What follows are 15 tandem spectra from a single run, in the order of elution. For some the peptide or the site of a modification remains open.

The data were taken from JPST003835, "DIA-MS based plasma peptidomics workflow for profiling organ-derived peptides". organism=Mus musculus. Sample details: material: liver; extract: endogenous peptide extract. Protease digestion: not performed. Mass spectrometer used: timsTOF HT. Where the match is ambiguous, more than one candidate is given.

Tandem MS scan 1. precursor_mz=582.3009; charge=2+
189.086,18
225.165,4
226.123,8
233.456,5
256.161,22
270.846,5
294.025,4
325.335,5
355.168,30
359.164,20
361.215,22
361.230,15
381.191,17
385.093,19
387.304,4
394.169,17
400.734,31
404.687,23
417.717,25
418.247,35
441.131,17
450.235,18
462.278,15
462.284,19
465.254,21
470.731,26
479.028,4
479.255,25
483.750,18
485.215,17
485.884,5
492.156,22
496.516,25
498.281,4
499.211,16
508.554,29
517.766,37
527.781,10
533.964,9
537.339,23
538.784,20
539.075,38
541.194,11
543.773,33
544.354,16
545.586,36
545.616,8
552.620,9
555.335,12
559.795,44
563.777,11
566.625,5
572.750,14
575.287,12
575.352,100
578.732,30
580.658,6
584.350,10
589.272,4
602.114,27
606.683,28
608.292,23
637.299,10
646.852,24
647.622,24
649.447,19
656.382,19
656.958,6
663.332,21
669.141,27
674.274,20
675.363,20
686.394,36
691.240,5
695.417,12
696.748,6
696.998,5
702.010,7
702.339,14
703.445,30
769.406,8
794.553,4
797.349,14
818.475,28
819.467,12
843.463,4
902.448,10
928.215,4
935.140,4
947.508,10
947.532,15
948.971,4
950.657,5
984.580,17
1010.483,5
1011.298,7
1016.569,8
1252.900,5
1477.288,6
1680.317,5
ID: SEEDKLTVSR - 99%
Modifications: none | Monoisotopic mass: 1162.5830 Da | Bonds covered: 8 of 9
Labelled peaks: 575.352: y5; 400.734: y7-H2O++; 703.445: y6; 818.475: y7; 361.215: y3; 465.254: y8-H2O++; 538.784: y9++; 189.086: a2; 702.339: b6; 902.448: b8; 947.508: y8

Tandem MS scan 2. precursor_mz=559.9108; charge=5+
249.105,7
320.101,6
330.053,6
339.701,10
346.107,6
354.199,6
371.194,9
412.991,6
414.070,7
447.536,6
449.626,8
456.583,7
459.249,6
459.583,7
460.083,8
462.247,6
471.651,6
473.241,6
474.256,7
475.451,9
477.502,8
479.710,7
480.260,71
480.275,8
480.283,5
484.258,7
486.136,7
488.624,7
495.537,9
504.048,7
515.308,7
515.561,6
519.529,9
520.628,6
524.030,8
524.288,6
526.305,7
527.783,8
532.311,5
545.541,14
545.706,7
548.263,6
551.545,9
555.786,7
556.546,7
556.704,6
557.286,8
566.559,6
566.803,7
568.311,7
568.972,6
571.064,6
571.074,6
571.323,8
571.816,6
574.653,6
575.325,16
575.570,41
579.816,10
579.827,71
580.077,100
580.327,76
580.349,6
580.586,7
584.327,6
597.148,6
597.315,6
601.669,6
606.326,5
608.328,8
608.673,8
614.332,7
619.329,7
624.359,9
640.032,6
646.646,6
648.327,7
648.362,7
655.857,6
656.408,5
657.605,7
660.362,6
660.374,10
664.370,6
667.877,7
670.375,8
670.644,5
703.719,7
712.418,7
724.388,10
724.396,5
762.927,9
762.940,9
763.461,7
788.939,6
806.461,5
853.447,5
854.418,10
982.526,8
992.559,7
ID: HKVDPRKDAHSTLLSKKETSNLYK - 90%
Modifications: none | Monoisotopic mass: 2794.5090 Da | Bonds covered: 8 of 23
Labelled peaks: 480.260: b4; 854.418: y7; 762.940: y13++; 982.526: y8; 712.418: y12++; 462.247: b4-H2O; 655.857: y11++; 354.199: y6-H2O++; 524.288: b9++; 806.461: y14++; 606.326: y5-H2O

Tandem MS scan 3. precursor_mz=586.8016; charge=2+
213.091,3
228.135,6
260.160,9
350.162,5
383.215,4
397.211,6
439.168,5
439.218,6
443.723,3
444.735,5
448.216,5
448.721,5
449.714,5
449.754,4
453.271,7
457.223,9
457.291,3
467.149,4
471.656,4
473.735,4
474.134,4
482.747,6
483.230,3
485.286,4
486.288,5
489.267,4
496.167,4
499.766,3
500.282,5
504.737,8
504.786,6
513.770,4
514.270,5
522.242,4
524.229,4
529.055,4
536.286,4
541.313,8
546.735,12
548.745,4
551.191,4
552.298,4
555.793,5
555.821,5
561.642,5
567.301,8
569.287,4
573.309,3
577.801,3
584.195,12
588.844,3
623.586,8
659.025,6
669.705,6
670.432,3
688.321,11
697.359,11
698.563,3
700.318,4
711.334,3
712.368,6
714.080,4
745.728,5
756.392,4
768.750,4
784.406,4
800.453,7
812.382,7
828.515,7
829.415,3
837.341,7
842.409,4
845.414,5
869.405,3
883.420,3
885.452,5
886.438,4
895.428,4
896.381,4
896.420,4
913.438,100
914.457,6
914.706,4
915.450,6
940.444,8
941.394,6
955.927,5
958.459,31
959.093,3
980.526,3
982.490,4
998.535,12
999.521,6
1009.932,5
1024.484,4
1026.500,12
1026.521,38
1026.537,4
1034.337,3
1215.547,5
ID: TLNRPDSELQ - 99%
Modifications: none | Monoisotopic mass: 1171.5833 Da | Bonds covered: 7 of 9
Labelled peaks: 913.438: b8; 1026.521: b9; 958.459: y8; 998.535: a9; 697.359: b6; 688.321: y6; 260.160: y2; 457.223: b8++; 940.444: y8-H2O; 448.721: b8-H2O++ isotope; 448.216: b8-H2O++; 784.406: b7; 896.420: b8-NH3; 513.770: b9++; 536.286: y9++; 895.428: b8-H2O; 485.286: b4; 577.801: parent-H2O++; 483.230: NRPD internal; 457.291: a4

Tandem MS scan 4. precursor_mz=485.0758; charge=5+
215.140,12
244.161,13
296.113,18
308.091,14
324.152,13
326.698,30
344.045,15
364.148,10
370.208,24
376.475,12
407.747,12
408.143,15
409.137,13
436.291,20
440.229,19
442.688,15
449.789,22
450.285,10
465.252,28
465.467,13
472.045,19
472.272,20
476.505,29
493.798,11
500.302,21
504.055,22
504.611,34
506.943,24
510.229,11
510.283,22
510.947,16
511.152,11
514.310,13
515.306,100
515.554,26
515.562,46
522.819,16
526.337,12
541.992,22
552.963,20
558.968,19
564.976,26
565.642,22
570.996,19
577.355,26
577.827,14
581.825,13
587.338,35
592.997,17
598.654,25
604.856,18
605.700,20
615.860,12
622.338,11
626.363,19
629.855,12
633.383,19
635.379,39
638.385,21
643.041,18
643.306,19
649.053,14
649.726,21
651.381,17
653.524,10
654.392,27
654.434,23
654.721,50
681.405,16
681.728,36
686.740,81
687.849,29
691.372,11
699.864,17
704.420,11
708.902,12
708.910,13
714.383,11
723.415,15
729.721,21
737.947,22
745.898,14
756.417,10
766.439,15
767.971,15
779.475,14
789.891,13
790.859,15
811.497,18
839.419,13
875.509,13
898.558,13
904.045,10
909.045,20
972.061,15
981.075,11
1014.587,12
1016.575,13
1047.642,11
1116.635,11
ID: (+42.01)-ASYPGPGKSKAKYPFKKRAGLQ - 90%
Modifications: acetylation on the N-terminus | Monoisotopic mass: 2420.3328 Da | Bonds covered: 6 of 21
Labelled peaks: 686.740: y19+++; 654.721: y18+++ isotope; 635.379: y17+++; 654.392: y18+++; 370.208: y4-H2O; 522.819: y9++; 767.971: y13++; 972.061: y18-H2O++; 514.310: y9-NH3++; 981.075: y18++; 364.148: b3; 904.045: y16++

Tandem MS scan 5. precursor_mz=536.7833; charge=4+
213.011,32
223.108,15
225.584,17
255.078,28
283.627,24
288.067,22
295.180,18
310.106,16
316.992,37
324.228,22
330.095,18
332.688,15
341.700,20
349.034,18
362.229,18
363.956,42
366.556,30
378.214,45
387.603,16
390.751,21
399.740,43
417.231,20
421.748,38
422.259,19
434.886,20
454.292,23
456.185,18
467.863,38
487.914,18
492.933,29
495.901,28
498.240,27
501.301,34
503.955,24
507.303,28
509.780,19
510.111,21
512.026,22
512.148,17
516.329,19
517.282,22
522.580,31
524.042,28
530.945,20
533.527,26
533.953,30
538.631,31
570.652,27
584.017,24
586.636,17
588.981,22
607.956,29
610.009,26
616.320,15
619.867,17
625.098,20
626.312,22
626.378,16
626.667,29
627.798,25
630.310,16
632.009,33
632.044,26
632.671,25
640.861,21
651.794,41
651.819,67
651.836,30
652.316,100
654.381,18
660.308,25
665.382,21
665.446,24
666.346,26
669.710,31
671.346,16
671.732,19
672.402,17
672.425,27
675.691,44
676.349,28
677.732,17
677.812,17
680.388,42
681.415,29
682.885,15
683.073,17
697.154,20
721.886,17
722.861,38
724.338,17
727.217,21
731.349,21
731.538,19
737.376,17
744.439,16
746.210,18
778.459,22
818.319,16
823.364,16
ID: IPVLQGYADTEDPLGNCILL - 60%; something unlisted - 40%
Labelled peaks: no assignments

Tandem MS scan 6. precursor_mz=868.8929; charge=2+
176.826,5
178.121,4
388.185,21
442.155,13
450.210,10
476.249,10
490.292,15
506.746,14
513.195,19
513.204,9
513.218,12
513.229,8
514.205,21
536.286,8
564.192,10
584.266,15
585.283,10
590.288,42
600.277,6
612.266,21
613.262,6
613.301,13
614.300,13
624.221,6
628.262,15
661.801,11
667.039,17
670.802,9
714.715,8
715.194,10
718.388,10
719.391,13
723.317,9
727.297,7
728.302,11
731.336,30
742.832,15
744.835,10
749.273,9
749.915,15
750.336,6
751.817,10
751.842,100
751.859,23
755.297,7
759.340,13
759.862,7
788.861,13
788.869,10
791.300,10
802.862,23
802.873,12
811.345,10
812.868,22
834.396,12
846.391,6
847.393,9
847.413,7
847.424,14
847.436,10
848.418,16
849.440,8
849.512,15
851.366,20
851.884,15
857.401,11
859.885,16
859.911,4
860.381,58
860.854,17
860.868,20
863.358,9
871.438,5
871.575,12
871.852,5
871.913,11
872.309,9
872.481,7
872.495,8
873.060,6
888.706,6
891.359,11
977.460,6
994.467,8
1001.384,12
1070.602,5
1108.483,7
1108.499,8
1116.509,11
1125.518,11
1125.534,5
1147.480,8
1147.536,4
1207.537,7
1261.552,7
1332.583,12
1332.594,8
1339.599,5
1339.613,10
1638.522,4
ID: AYYDVDYEKNAKGSN - 99%
Modifications: none | Monoisotopic mass: 1735.7689 Da | Bonds covered: 12 of 14
Labelled peaks: 751.842: y13++; 860.381: parent-NH3++; 590.288: y6; 802.862: b14++; 388.185: y4-NH3; 612.266: b5; 513.195: b4; 859.885: parent-H2O++; 742.832: y13-H2O++; 847.424: y8; 759.340: b13++; 1332.583: b11; 1001.384: b8-H2O; 661.801: y12-NH3++; 1125.518: y10; 476.249: y5; 1339.613: y12; 718.388: y7; 1147.480: b9; 727.297: b6; 1108.483: y10-NH3; 1207.537: y11-NH3; 1261.552: b10; 750.336: b13-H2O++

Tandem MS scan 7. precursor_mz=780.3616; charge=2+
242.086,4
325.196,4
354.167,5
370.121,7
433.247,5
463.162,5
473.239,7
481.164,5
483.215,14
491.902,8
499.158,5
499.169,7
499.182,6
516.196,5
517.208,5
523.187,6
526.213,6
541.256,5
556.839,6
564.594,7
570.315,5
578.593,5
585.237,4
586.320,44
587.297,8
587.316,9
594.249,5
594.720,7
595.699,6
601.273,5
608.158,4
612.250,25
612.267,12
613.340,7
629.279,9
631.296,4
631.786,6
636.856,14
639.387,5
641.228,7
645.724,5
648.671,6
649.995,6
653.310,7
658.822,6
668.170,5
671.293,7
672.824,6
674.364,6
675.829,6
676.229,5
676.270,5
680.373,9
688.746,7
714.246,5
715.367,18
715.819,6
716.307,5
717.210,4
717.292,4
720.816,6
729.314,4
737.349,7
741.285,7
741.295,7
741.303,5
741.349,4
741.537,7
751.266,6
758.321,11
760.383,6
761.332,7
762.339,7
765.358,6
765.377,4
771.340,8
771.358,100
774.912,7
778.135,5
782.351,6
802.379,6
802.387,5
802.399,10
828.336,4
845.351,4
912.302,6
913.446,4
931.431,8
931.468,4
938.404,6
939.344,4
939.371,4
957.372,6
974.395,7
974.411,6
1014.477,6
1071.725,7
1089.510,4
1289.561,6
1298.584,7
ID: QEEELESEPGVAKD - 90%
Modifications: none | Monoisotopic mass: 1558.6999 Da | Bonds covered: 6 of 13
Labelled peaks: 771.358: parent-H2O++; 586.320: y6; 612.250: b5-NH3; 715.367: y7; 758.321: b6; 802.399: y8; 629.279: b5; 931.431: y9; 499.169: b4-NH3; 741.295: b6-NH3; 974.395: b8; 370.121: b3-NH3; 1298.584: b12; 957.372: b8-NH3; 516.196: b4; 845.351: b7; 828.336: b7-NH3

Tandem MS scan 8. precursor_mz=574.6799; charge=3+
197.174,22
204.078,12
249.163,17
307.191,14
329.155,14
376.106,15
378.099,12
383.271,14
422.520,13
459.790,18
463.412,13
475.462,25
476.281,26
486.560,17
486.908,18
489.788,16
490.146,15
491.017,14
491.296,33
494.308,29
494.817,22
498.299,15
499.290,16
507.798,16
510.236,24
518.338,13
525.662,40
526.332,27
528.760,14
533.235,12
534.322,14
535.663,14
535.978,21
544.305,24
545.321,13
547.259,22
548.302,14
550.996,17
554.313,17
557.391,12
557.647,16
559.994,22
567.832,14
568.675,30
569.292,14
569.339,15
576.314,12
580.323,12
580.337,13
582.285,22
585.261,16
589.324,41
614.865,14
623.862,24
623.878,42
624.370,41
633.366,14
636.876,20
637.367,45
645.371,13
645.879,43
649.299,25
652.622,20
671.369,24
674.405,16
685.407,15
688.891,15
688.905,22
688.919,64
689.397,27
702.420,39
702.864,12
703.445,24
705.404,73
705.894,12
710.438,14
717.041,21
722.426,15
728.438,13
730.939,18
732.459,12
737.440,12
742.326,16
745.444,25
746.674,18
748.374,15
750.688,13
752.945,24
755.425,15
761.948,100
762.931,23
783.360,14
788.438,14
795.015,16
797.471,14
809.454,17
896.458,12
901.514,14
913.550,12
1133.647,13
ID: AKLYLTNSKQTKLLT - 98%
Modifications: none | Monoisotopic mass: 1721.0087 Da | Bonds covered: 9 of 14
Labelled peaks: 761.948: y13++; 705.404: y12++; 623.878: y11++; 568.675: parent-H2O+++; 476.281: b4; 745.444: b13++; 703.445: y6; 752.945: y13-H2O++; 688.905: b12++; 459.790: y8++; 550.996: y14+++; 507.798: y9-H2O++; 614.865: y11-H2O++; 1133.647: y10; 518.338: KLYL internal

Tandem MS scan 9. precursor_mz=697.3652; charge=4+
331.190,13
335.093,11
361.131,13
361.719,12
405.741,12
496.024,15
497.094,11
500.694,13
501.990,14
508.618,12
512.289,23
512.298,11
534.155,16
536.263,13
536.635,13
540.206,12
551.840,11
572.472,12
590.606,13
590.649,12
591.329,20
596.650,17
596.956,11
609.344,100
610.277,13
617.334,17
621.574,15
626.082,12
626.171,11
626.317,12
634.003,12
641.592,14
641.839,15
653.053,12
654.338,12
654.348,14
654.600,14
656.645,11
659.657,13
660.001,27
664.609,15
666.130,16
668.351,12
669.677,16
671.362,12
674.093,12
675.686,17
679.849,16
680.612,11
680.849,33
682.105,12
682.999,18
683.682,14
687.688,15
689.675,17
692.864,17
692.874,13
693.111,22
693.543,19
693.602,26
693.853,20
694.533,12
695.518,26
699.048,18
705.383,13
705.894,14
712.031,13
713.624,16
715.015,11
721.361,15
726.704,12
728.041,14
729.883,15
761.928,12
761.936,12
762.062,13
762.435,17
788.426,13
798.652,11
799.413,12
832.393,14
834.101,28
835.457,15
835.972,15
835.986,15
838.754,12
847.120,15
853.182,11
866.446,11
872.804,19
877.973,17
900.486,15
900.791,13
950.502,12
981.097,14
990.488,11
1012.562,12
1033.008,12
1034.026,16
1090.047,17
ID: ATNPKNFNETFLKRNSDSLPHRLS - 90%
Modifications: none | Monoisotopic mass: 2785.4260 Da | Bonds covered: 12 of 23
Labelled peaks: 609.344: y5; 834.101: y21+++; 660.001: b17+++; 512.289: b5; 693.111: parent-NH3++++; 591.329: y5-H2O; 692.864: parent-H2O++++; 762.435: y13++ isotope; 835.457: y14++; 705.383: y12++; 761.928: y13++; 950.502: y16++; 361.719: y6++; 634.003: y16+++; 654.338: y22++++; 626.317: b6; 726.704: b19+++; 1033.008: b18++; 512.298: y4

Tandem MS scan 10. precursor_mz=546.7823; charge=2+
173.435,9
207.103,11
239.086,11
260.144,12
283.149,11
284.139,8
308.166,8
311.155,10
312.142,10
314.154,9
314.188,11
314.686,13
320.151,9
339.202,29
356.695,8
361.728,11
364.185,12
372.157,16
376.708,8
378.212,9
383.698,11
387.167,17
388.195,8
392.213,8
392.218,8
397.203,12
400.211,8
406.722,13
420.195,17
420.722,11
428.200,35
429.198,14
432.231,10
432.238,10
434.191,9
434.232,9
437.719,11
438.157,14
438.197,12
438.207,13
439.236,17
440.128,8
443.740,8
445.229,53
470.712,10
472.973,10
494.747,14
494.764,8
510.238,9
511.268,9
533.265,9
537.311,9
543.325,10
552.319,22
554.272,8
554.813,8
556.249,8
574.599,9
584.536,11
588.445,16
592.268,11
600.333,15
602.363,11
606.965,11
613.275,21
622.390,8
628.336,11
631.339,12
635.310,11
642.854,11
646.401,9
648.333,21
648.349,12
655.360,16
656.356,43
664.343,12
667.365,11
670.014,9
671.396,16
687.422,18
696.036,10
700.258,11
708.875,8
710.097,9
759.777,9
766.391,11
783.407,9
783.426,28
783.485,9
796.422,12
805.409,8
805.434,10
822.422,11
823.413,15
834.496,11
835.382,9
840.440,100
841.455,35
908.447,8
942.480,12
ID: MKANPIQGFS - 99%
Modifications: none | Monoisotopic mass: 1091.5434 Da | Bonds covered: 5 of 9
Labelled peaks: 840.440: b8; 445.229: b4; 428.200: b4-NH3; 339.202: PIQ internal; 783.426: b7; 648.333: y6; 420.195: y4-H2O; 655.360: b6; 823.413: b8-NH3; 260.144: b2; 438.197: y4; 420.722: b8++; 822.422: b8-H2O; 383.698: b7-NH3++; 766.391: b7-NH3; 314.154: b3-NH3; 533.265: y5-H2O; 392.213: b7++

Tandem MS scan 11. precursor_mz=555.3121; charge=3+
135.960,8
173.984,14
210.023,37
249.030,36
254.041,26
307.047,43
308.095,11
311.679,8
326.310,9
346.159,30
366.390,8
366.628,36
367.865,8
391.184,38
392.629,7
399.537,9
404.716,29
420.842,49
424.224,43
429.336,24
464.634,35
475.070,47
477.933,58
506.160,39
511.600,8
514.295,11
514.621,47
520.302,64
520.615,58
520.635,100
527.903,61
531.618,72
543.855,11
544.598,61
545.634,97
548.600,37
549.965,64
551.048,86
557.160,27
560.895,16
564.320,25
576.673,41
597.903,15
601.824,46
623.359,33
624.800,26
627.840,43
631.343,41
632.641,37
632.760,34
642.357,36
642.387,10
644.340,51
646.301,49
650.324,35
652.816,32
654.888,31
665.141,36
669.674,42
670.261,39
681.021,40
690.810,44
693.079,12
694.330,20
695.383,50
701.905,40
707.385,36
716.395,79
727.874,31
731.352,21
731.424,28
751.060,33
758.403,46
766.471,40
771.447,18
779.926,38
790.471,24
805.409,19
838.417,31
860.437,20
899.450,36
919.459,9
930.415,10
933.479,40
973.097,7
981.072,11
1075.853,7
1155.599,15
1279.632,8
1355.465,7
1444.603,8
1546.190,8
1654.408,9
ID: (-17.03)-QLRELFEKQKFKS - 75%; something unlisted - 25%
Labelled peaks: 779.926: b12++; 707.385: b11-NH3++; 899.450: b7; 642.357: b10++; 623.359: b5; 1155.599: b9

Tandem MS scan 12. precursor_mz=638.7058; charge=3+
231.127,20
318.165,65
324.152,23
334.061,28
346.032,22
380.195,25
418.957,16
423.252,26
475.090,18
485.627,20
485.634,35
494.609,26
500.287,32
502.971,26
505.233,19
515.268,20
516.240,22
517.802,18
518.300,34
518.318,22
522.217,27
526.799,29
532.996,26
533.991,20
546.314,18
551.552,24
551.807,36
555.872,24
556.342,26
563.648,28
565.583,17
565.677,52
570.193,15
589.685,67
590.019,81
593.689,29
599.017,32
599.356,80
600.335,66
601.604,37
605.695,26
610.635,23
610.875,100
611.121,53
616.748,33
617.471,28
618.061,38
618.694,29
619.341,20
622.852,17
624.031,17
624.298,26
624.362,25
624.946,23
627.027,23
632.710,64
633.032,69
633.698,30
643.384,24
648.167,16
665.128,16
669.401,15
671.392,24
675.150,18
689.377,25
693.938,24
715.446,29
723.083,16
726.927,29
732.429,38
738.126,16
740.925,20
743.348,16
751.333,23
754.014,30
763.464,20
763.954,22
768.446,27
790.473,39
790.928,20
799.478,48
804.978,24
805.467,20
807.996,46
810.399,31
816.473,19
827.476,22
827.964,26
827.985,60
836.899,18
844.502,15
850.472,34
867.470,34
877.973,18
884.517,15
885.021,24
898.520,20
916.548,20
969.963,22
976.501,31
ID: FLEQLRKHFGIKVPTT - 90%
Modifications: none | Monoisotopic mass: 1913.0887 Da | Bonds covered: 5 of 15
Labelled peaks: 633.032: parent-NH3+++; 600.335: b9++; 318.165: y3; 632.710: parent-H2O+++; 790.473: b13-NH3++; 518.300: b8-NH3++; 500.287: y9++; 715.446: y7; 526.799: b8++; 827.476: y14++; 740.925: b12-NH3++; 898.520: b7-NH3; 517.802: b8-H2O++; 844.502: y8-H2O

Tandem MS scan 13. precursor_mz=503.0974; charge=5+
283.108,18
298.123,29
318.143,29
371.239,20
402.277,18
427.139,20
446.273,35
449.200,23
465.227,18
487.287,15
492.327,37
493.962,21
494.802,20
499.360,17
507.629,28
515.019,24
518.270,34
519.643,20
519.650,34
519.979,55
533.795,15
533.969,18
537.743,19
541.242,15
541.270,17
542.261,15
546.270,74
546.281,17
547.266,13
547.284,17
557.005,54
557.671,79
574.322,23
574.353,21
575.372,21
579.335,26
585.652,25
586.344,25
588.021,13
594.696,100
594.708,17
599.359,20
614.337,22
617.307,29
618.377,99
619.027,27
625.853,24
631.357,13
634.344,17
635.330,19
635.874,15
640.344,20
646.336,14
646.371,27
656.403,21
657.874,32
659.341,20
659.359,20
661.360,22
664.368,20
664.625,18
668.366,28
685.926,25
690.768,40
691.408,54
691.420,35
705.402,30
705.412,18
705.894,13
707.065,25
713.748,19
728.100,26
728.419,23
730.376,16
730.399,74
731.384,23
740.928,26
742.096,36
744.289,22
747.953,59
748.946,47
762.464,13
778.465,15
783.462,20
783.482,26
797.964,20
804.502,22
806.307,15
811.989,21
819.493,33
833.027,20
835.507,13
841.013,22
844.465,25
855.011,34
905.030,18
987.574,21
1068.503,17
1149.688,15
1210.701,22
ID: PRYELALILKAMRRPETAAALK - 90%
Modifications: none | Monoisotopic mass: 2510.4519 Da | Bonds covered: 9 of 21
Labelled peaks: 594.696: y16+++; 618.377: y17+++; 730.399: b6; 546.270: b4; 691.408: b12-H2O++; 557.005: y15+++; 657.874: y12++; 574.353: y6; 599.359: b10++; 659.359: b5; 402.277: y4; 905.030: b15++; 487.287: KAMR internal; 778.465: b13++; 631.357: a5

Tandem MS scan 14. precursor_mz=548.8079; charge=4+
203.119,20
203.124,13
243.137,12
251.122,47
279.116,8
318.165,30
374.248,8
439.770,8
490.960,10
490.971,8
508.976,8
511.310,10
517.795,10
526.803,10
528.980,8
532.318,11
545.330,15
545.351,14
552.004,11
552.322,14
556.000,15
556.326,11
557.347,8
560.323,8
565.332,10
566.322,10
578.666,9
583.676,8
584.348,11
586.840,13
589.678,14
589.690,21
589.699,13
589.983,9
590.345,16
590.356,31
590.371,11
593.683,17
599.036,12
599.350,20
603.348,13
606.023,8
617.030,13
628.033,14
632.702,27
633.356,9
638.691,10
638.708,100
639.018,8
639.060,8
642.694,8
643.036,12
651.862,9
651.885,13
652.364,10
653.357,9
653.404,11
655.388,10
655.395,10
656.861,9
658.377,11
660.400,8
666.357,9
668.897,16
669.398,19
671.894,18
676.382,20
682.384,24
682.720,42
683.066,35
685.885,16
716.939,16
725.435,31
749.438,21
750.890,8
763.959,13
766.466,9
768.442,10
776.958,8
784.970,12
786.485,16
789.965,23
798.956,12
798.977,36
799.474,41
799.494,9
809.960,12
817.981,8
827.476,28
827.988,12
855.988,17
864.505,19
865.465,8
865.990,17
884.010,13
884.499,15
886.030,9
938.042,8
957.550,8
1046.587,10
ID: FMFLEQLRKHFGIKVPTT - 90%
Modifications: none | Monoisotopic mass: 2191.1976 Da | Bonds covered: 7 of 17
Labelled peaks: 638.708: y16+++; 251.122: a2; 682.720: y17+++ isotope; 318.165: y3; 827.476: y14++; 682.384: y17+++; 545.330: y5; 589.678: y15+++; 884.010: y15++; 656.861: b10-H2O++; 279.116: b2; 508.976: y13+++; 938.042: b15++; 957.550: y16++

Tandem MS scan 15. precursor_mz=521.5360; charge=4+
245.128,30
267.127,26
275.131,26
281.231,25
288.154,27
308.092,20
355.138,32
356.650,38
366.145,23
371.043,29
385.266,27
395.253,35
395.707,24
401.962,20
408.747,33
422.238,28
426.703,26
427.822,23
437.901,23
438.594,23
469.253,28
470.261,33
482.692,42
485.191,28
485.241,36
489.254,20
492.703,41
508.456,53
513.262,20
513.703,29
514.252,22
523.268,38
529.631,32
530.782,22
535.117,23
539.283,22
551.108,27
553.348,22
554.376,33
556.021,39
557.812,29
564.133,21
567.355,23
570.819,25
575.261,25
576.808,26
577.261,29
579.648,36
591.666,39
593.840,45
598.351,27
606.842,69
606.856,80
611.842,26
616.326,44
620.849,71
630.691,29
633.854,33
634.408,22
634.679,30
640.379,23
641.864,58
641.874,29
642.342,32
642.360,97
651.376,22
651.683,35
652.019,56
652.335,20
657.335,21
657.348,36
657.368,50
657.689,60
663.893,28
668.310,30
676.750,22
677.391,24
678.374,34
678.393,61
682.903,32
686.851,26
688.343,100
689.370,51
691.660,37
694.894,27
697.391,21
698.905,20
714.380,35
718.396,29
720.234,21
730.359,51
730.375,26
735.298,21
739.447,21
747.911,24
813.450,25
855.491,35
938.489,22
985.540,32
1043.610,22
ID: LARTMDIPRSVLNFRFF - 90%
Modifications: none | Monoisotopic mass: 2082.1197 Da | Bonds covered: 7 of 16
Labelled peaks: 688.343: b6; 620.849: b11++; 641.864: y10++; 616.326: y4; 657.348: y16+++; 985.540: y16++; 469.253: y3; 422.238: y6++; 611.842: b11-H2O++; 730.375: y5; 677.391: b12++